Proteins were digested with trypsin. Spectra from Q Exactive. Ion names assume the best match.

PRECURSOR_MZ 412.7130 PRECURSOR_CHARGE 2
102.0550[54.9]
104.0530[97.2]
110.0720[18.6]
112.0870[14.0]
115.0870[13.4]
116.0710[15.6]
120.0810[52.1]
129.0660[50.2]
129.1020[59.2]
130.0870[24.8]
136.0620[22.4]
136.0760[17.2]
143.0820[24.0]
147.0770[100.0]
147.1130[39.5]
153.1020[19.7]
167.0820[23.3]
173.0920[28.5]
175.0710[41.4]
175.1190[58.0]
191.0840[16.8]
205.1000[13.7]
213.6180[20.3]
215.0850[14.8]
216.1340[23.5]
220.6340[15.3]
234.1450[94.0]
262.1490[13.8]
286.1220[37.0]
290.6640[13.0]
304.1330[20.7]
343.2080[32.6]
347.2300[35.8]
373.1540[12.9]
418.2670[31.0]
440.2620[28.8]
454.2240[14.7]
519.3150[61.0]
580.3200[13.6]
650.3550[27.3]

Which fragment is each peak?
imm M 104.05 | y1-18 129.10 | y1-17 130.09 | a2 147.08 | y1 147.11 | internal-TA 173.09 | b2 175.07 | y2-18 216.13 | y2 234.15 | internal-MTA-18 286.12 | internal-MTA 304.13 | y3 347.23 | y4 418.27 | y5 519.32 | y6 650.36

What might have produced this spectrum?
1. SSMTALSK 99%